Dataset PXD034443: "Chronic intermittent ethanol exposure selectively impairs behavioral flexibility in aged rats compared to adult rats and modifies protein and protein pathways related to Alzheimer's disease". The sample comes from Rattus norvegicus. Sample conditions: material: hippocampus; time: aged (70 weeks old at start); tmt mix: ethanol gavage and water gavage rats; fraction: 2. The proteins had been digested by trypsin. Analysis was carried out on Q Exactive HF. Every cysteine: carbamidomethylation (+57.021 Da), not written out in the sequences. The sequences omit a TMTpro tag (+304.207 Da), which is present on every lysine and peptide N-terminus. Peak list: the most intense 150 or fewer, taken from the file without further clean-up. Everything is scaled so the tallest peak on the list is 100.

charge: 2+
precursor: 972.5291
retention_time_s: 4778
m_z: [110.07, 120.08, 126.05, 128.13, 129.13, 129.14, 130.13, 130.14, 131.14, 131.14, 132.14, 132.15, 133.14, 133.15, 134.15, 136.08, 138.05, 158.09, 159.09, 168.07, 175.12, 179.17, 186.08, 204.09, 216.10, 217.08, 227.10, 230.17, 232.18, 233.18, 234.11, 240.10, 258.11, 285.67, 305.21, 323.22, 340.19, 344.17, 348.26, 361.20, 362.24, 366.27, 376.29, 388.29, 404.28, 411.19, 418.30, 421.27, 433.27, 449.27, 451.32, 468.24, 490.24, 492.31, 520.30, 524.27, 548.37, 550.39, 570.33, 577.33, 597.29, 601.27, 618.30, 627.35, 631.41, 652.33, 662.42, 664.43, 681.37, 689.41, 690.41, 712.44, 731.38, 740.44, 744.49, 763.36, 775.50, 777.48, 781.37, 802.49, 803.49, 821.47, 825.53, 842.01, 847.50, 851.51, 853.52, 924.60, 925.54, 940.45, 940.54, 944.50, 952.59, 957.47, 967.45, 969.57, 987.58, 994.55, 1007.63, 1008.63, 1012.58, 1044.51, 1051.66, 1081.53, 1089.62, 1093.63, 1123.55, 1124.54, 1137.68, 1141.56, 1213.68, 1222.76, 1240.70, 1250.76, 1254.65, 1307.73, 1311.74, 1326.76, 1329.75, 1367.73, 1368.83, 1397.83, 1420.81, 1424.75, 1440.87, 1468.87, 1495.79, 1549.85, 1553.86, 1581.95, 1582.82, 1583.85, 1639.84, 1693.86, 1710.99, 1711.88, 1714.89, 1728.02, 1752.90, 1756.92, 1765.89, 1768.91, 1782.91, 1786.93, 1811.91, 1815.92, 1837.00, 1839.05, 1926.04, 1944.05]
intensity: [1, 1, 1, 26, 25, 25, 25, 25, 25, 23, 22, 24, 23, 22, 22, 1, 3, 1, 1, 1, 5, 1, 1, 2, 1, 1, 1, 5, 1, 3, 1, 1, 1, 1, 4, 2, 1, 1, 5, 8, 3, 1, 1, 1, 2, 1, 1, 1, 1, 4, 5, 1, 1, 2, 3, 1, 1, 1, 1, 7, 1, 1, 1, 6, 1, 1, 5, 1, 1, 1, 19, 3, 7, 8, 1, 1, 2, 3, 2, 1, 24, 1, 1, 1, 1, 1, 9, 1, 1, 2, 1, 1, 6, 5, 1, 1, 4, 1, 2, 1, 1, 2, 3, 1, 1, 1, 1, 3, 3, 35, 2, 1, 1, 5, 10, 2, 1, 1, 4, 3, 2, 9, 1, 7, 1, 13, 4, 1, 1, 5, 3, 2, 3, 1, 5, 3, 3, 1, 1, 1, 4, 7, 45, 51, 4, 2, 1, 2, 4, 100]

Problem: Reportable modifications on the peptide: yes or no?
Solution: No reportable modification.

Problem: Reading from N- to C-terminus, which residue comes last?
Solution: Residue: arginine (R).

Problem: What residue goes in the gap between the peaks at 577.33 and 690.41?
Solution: Difference 113.08, in line with leucine or isoleucine (L/I) (residue mass 113.08).

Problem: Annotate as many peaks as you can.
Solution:
1944.05	p
1141.56	y9
128.13	reporter
131.14	reporter
130.14	reporter
130.13	reporter
129.13	reporter
129.14	reporter
803.49	b6
132.15	reporter
133.14	reporter
131.14	reporter
132.14	reporter
133.15	reporter
134.15	reporter
690.41	b5
1254.65	y10
361.20	y2
1424.75	y12
731.38	y5
577.33	b4
957.47	y7
662.42	a5
175.12	y1
987.58	b8
1495.79	y13
449.27	b2
305.21	intact tag
362.24	b1
520.30	b3
1582.82	y14
1124.54	y9-NH3
1367.73	y11
775.50	a6
1044.51	y8
1583.85	b13
492.31	a3
940.45	y7-NH3
1213.68	b10
411.19	int PSPE
1752.90	b14-NH3
618.30	y4
652.33	int PSPELQ
597.29	int PELQE
344.17	y2-NH3
468.24	int PELQ
159.09	Imm-W
158.09	y1-NH3
490.24	y3
421.27	a2
216.10	int SAG
1326.76	b11
969.57	b8-H2O
524.27	int PSPEL
1123.55	y9-H2O
601.27	y4-NH3
340.19	int PEL

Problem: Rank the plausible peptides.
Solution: GSAGLLPSPELQEWR [0.99]